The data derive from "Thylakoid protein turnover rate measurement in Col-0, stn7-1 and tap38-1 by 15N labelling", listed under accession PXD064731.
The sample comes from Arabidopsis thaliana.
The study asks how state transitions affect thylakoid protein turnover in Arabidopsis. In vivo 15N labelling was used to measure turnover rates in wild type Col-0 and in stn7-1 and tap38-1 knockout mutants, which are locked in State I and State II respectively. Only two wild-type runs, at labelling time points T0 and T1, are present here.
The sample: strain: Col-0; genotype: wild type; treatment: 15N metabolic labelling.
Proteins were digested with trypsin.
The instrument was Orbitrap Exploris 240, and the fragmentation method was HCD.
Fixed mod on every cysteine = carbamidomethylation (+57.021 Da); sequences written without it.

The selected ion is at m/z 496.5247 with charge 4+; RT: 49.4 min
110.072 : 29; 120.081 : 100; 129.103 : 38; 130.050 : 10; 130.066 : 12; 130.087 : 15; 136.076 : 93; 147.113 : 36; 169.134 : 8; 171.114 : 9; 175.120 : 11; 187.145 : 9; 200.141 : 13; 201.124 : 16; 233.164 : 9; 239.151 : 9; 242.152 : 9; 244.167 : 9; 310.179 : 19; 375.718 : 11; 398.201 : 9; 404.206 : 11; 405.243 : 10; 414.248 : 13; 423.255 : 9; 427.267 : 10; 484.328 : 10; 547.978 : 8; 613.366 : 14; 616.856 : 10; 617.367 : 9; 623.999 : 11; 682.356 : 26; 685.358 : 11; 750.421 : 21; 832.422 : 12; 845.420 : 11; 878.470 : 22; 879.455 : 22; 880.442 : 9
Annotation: 110.072 -> imm H; 175.120 -> y1; 201.124 -> a2; 375.718 -> y6++; 484.328 -> y4; 613.366 -> y5; 616.856 -> y11++; 623.999 -> y17+++; 750.421 -> y6; 878.470 -> y7
Peptide: LN[+0.9840]NHGTLGALLQHEVLPR
Reliability: 0.30
Other candidates: LNN[+0.9840]HGTLGALLQHEVLPR (0.30); LNNHGTLGALLQ[+0.9840]HEVLPR (0.10); LNNHGTLGALLQHEVLPR at M+1 (0.10)
Precursor neutral mass: 1982.070 Da